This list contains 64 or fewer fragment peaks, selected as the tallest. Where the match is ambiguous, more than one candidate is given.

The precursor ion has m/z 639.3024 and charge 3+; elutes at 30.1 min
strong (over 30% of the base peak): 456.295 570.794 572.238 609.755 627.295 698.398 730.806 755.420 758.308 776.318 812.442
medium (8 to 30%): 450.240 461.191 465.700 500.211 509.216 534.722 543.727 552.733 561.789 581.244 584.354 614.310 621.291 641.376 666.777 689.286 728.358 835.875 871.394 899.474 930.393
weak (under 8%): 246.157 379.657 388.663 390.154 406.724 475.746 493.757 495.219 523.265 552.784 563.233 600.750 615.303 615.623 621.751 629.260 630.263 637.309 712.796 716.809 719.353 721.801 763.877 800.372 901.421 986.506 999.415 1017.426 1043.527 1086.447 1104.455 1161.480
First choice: (fo)-SHHAPMSPGSSGGGGQPLAR
Certainty: 0.65
Not ruled out: S(fo)HHAPMSPGSSGGGGQPLAR (0.15)
Precursor neutral mass: 1914.885 Da
Fragment assignments under the best match: 570.794 y13++, 730.806 b16++, 456.295 y4, 812.442 y9, 755.420 y8, 776.318 b7, 758.308 b7-H2O, 698.398 y7, 572.238 b12-H2O++, 609.755 b13++, 543.727 b11-H2O++, 581.244 b12++, 641.376 y6, 461.191 b4, 899.474 y10, 614.310 y14++, 552.733 b11++, 689.286 b6, 500.211 b10-H2O++, 561.789 y13-H2O++, 728.358 y16++, 666.777 b15++, 509.216 b10++, 871.394 b19++, 835.875 b18++, 465.700 b9++, 930.393 b9, 584.354 y5, 450.240 y10++, 1017.426 b10, 721.801 b16-H2O++, 1043.527 y12, 493.757 y11++, 999.415 b10-H2O, 406.724 y9++, 763.877 y17++, 986.506 y11, 390.154 b3, 600.750 b13-H2O++, 719.353 y16-H2O++, 1104.455 b11, 379.657 b7-H2O++, 1161.480 b12, 246.157 y2, 388.663 b7++, 1086.447 b11-H2O, 629.260 b14-H2O++

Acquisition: Sample source (organism): Mus musculus. Experimental condition: strain: mouse embryonic stem cells; material: nuclear extract; treatment: DSSO cross-linking; extract: anti-ARID1A immunoprecipitation, high-pH reversed-phase fractionated. The proteins had been digested by trypsin. Mass spectrometer Orbitrap Fusion Lumos, fragmentation CID.